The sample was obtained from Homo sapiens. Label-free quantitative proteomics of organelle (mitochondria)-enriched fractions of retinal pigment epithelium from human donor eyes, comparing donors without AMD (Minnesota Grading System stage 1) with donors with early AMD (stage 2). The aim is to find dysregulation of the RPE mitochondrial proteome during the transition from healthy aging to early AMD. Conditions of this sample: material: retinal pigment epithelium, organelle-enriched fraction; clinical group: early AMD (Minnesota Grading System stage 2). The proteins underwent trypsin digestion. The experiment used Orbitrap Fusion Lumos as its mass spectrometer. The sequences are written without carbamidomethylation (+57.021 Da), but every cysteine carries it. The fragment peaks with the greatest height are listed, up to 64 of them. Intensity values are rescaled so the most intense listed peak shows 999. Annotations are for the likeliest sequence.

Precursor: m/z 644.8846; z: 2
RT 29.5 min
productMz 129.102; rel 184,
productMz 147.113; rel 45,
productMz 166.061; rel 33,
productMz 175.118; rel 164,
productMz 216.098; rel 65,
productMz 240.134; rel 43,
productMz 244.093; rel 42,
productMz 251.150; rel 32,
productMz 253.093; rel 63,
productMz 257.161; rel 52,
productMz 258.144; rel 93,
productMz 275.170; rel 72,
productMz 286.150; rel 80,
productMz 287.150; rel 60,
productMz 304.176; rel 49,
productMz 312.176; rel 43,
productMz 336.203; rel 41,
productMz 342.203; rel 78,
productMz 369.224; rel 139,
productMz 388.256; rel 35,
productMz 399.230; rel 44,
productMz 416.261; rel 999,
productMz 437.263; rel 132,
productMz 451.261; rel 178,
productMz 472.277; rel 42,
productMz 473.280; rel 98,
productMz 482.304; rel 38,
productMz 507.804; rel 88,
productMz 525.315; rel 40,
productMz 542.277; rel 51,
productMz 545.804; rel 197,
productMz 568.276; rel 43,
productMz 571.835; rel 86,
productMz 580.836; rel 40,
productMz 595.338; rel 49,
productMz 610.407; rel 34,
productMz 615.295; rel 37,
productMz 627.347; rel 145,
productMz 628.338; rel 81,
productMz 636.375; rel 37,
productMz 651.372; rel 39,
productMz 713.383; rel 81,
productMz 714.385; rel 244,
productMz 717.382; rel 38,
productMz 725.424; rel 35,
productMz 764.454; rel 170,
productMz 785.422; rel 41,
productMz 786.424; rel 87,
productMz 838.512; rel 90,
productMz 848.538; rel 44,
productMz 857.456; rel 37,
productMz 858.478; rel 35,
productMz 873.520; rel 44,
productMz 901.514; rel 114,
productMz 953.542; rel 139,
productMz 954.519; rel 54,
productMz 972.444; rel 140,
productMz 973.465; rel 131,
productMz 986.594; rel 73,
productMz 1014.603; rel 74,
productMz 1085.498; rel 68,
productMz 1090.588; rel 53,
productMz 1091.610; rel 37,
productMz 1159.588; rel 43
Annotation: 147.11 [y1 +K] | 275.17 [y2 +Q] | 388.26 [y3 +I] | 525.32 [y4 +H] | 848.54 [y7 +PLL] | 304.18 [b2 +FR] | 651.37 [b5 +HPL] | 764.45 [b6 +L] | 901.51 [b7 +H] | 451.26 [b7(2+)] | 1014.60 [b8 +I] | 507.80 [b8(2+)] | 571.84 [b9(2+) +Q] | 129.10 [y1-H2O] | 257.16 [y2-H2O] | 258.14 [y2-NH3] | 416.26 [y7-NH3(2+)] | 287.15 [b2-NH3] | 873.52 [a7] | 636.38 [parent-NH3(2+)]
Best candidate: FRHPLLHIQK [confident]
Monoisotopic mass: 1287.7564 Da | Mass error: -1.4 ppm | Matched intensity: 43% | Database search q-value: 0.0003 | Protein: Endoplasmic reticulum resident protein 44 (ERP44, Q9BS26) | Protein positions: 304-313 | Protein's organism: Homo sapiens